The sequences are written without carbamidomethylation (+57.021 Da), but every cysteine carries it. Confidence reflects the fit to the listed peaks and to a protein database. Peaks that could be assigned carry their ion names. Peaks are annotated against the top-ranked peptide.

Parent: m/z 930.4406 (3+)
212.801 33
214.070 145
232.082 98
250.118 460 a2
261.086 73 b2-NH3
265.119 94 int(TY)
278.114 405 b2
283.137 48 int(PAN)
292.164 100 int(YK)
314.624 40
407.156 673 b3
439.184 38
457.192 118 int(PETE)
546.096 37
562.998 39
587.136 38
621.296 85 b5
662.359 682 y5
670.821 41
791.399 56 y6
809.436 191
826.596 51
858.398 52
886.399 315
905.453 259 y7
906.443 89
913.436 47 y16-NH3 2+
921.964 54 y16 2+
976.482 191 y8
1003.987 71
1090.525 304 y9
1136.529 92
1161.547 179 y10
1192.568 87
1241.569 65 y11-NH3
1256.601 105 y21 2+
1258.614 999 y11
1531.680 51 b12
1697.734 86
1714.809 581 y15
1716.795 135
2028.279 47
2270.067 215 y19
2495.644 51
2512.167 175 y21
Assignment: NYEITYYKPETEPANANEPNYIR (confidence 99%)
Molecular formula: C125H181N31O42
Precursor error: +0.7 ppm
Intensity explained: 77%
Bonds covered: 13 of 22
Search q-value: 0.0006
From protein: Type IV secretion system putative lipoprotein virB7 (SAMN05444388_10113, A0A1M5FMN5)
Taxon: Flavobacterium johnsoniae

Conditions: The sample derives from Flavobacterium johnsoniae. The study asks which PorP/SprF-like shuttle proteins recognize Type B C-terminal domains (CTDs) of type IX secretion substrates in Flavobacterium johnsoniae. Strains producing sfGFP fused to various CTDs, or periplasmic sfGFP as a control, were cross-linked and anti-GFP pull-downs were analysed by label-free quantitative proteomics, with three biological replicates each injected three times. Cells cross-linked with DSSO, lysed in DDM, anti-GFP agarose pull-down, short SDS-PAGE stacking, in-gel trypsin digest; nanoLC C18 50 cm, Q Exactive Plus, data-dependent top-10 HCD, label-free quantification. The sample: strain: CJ1827 (streptomycin-resistant derivative of ATCC 17061); material: cell lysate; medium: Casitone Yeast Extract (CYE); extract: anti-GFP co-immunoprecipitation after DSSO cross-linking. The enzyme used for digestion was trypsin. Instrument = Q Exactive Plus. Multiply charged fragments may be listed at their singly charged m/z, since the data were charge-deconvoluted.